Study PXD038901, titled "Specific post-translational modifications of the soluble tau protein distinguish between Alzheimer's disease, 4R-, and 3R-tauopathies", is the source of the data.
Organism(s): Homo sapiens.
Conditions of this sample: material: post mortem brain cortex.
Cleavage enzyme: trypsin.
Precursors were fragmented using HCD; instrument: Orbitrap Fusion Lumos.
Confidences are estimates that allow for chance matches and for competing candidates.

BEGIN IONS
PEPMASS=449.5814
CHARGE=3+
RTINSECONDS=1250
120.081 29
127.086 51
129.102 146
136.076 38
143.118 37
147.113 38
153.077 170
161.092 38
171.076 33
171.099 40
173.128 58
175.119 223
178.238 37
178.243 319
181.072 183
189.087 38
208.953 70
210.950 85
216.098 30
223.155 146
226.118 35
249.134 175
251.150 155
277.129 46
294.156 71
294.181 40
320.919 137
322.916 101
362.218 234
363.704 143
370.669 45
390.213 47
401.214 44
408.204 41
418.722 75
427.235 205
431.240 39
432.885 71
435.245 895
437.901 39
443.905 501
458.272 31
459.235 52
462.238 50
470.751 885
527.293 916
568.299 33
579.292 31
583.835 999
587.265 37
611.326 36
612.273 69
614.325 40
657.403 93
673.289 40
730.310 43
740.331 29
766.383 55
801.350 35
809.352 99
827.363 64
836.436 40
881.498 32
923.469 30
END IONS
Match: [+43.0058]-HLLSPQRAPER (probable)
Modifications: carbamylation on the N-terminus
Formula: C57H95N21O17
Monoisotopic mass: 1345.7215 Da
Mass error: +0.7 ppm
Intensity explained: 51%
Organism: Homo sapiens
Order taken from the database: P5-A8, P9-E10
Marked peaks:
- 153.077: a(1)
- 175.119: y(1)
- 181.072: b(1)
- 226.118: internal PQ
- 294.156: b(2)
- 401.214: y(3)
- 418.722: y(7)-NH3 2+
- 427.235: y(7) 2+
- 443.905: parent-NH3 3+
- 462.238: y(8)-NH3 2+
- 470.751: y(8) 2+
- 527.293: y(9) 2+
- 583.835: y(10) 2+
- 611.326: y(5)-NH3
- 836.436: y(7)-NH3
- 923.469: y(8)-NH3